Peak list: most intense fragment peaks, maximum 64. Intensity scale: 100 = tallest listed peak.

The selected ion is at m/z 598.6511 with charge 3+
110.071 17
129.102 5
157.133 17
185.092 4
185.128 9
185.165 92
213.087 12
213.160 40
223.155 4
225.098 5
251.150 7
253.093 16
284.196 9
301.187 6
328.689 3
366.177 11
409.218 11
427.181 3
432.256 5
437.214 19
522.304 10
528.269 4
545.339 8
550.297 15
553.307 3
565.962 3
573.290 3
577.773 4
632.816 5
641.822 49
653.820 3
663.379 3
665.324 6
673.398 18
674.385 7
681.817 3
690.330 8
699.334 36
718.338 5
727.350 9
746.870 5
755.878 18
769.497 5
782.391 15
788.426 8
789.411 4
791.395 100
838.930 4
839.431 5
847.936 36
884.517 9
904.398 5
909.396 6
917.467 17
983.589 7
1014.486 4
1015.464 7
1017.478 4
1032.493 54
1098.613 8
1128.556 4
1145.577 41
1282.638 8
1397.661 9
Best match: VLAIDHLN[+0.9840]EDQLREK
P(correct): 0.98
Next best: none in contention
Molecular formula: C77H128N22O27; Intensity explained: 82%; Bonds covered: 12 of 14; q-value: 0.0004; Protein: Troponin T, cardiac muscle (TNNT2, P45379); Protein positions: 228-242; Protein's organism: Homo sapiens; Measured neutral mass: 1792.931 Da
Fragment ions:
110.071 17 imm H
129.102 5 y1-H2O
157.133 17 int LA-CO
185.092 4 unknown
185.128 9 int LA
185.165 92 a2
213.087 12 unknown
213.160 40 b2
223.155 4 int HL-CO
225.098 5 int DH-CO
251.150 7 int HL
253.093 16 int DH
284.196 9 b3
301.187 6 unknown
328.689 3 y5-NH3^2+
366.177 11 int IDH
409.218 11 unknown
427.181 3 unknown
432.256 5 y3
437.214 19 int AIDH
522.304 10 unknown
528.269 4 unknown
545.339 8 y4
550.297 15 unknown
553.307 3 unknown
565.962 3 unknown
573.290 3 y9^2+
577.773 4 unknown
632.816 5 y10-H2O^2+
641.822 49 y10^2+
653.820 3 unknown
663.379 3 unknown
665.324 6 unknown
673.398 18 y5
674.385 7 unknown
681.817 3 unknown
690.330 8 y11-H2O^2+
699.334 36 y11^2+
718.338 5 unknown
727.350 9 unknown
746.870 5 y12-H2O^2+
755.878 18 y12^2+
769.497 5 unknown
782.391 15 y13-H2O^2+
788.426 8 y6
789.411 4 unknown
791.395 100 y13^2+
838.930 4 y14-H2O^2+
839.431 5 y14-NH3^2+
847.936 36 y14^2+
884.517 9 unknown
904.398 5 unknown
909.396 6 unknown
917.467 17 y7
983.589 7 unknown
1014.486 4 y8-H2O
1015.464 7 y8-NH3
1017.478 4 unknown
1032.493 54 y8
1098.613 8 unknown
1128.556 4 y9-NH3
1145.577 41 y9
1282.638 8 y10
1397.661 9 y11

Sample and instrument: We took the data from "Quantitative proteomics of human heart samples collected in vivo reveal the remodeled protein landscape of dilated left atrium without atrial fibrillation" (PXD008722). The biological material was derived from Homo sapiens. The sample: material: right atrium biopsy; clinical group: mitral valve regurgitation; fraction: 1. For digestion, trypsin was used. Note that the data were acquired on Q Exactive with HCD fragmentation.